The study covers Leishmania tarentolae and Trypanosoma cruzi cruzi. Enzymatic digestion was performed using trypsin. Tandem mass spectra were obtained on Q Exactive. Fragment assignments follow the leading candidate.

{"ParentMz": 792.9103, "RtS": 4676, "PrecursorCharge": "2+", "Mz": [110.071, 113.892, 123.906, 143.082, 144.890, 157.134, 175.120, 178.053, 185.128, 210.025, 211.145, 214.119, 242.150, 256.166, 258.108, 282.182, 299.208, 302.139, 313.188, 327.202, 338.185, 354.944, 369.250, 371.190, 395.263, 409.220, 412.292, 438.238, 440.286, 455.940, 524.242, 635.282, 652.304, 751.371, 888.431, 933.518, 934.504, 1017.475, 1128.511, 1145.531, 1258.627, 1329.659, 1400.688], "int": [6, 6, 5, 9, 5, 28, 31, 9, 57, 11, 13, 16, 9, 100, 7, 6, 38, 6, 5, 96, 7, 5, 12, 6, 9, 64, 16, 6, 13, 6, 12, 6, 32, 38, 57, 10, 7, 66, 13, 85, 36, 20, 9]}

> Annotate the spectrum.
110.071 = H immonium, 143.082 = internal AA, 157.134 = a2, 175.120 = y1, 185.128 = b2, 214.119 = internal AAA, 242.150 = internal IQ, 256.166 = b3, 258.108 = internal QE, 299.208 = a4, 313.188 = internal AIQ, 327.202 = b4, 338.185 = y2, 371.190 = internal IQE, 409.220 = y3, 412.292 = a5, 440.286 = b5, 524.242 = y4, 635.282 = y5-17, 652.304 = y5, 751.371 = y6, 888.431 = y7, 933.518 = b9, 1017.475 = y8, 1128.511 = y9-17, 1145.531 = y9, 1258.627 = y10, 1329.659 = y11, 1400.688 = y12

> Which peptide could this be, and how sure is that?
LAAAIQEHVQDAYR, 0.99